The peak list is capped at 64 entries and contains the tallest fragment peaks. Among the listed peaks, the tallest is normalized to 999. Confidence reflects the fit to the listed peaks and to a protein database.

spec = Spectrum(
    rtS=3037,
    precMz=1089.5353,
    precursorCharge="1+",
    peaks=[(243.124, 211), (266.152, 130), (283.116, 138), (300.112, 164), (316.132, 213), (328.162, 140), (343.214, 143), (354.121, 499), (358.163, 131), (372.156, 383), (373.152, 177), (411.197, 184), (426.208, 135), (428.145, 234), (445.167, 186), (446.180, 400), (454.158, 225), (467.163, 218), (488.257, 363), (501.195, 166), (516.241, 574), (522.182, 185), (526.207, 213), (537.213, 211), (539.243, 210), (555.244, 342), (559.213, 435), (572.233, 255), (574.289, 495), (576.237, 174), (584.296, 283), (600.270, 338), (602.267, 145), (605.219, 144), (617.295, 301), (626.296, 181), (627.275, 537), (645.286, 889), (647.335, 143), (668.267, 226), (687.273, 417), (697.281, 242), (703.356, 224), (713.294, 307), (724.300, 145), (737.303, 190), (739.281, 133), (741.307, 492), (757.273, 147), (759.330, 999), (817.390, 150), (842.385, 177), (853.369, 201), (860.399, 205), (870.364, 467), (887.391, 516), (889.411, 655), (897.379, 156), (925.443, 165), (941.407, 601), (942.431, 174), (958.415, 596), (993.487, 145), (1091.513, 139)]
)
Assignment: SLWEENQAL, probability 99%
Elemental formula: C48H72N12O17; Precursor error: +13.0 ppm; Intensity explained: 47%; Backbone bonds with an ion: 6 of 8; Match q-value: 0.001; Protein: Laminin subunit alpha-5 (LAMA5, O15230); Residues: 2358-2366; Organism: Homo sapiens; Precursor neutral mass: 1088.528 Da; Order not shown by the fragments: S1-L2, W3-E4
Peak annotations: int. ENQ at 372.156 | int. WEE at 445.167 | a4 at 488.257 | int. EENQ at 501.195 | b4 at 516.241 | int. WEEN at 559.213 | y5 at 574.289 | a5 at 617.295 | b5-H2O at 627.275 | b5 at 645.286 | b6-H2O at 741.307 | b6 at 759.330 | b7-NH3 at 870.364 | b7 at 887.391 | y7 at 889.411 | b8-NH3 at 941.407 | b8 at 958.415

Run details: The sample was taken from Homo sapiens. Experimental condition: material: pancreatic islets; clinical group: non-diabetic donor; treatment: none (untreated); extract: HLA class I-bound peptides (W6/32 immunoprecipitation). Enzyme field: none; sample not digested. Instrument | timsTOF SCP.